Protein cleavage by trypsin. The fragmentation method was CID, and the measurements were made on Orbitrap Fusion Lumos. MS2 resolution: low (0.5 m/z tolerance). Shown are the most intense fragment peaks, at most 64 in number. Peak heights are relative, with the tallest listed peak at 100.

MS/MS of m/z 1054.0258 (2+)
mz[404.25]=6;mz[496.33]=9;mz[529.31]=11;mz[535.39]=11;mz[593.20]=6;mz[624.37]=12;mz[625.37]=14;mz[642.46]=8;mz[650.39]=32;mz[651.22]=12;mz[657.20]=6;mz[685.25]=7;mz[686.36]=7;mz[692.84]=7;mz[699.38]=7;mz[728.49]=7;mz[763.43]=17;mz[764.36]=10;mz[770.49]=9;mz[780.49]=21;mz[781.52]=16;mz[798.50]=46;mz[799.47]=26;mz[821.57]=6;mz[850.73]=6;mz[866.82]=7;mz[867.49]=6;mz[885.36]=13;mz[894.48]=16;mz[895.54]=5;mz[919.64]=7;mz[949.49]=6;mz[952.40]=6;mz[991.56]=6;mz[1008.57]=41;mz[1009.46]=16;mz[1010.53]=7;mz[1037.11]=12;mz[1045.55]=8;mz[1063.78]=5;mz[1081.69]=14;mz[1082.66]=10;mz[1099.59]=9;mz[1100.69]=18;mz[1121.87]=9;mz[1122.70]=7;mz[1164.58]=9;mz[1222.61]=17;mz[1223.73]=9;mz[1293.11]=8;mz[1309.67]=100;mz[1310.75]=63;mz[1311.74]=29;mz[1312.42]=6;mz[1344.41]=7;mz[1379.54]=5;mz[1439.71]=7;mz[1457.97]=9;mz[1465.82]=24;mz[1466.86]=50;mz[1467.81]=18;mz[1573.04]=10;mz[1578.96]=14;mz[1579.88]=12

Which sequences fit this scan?
#1 GETQILGVSTLNMLDMEQK | very high

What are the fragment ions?
y3 404.25; b5 529.31; y4 535.39; b6-H2O 624.37; b6-NH3 625.37; b6 642.46; y5 650.39; y5 iso1 651.22; b7 699.38; y6 763.43; y6 iso1 764.36; a8 770.49; b8-H2O 780.49; b8 798.50; b8 iso1 799.47; b9-H2O 867.49; y7 894.48; y7 iso1 895.54; y8-NH3 991.56; y8 1008.57; y8 iso1 1009.46; b11-H2O 1081.69; b11 1099.59; y10 1222.61; y10 iso1 1223.73; y11 1309.67; y11 iso1 1310.75; b14-H2O 1439.71; b14 1457.97; y13 1465.82; y14 1578.96; y14 iso1 1579.88

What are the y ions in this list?
y3, y4, y5, y6, y7, y8, y10, y11, y13 and y14.

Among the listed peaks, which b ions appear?
b5, b6, b7, b8, b11 and b14.

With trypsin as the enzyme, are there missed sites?
No missed cleavages.